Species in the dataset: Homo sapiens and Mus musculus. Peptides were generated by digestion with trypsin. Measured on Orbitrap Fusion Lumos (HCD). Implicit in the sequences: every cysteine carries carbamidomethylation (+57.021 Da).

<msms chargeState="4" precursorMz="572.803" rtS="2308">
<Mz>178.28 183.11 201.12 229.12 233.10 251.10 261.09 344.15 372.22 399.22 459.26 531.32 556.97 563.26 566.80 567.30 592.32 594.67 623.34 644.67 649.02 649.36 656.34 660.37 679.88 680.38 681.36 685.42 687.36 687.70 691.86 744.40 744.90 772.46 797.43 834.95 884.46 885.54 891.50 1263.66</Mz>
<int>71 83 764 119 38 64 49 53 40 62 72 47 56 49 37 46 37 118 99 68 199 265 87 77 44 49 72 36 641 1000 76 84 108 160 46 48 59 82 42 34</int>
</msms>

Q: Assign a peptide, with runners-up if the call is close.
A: DLDYLTIRDVSLSHEVREK (99%)

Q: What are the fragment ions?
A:
  201.12 a2
  229.12 b2
  344.15 b3
  399.22 y6++
  531.32 y4
  556.97 y14+++
  592.32 y10++
  594.67 y15+++
  649.02 y16+++
  649.36 y16+++ 13C
  660.37 y5
  687.36 y17+++
  687.70 y17+++ 13C
  797.43 y6
  834.95 y14++
  884.46 y7
  891.50 y15++
Likely co-fragmented peptide: EMISLLSPQK [z=2] - b2 261.09, y3 372.22, y4 459.26, y6 685.42, y7 772.46, y8 885.54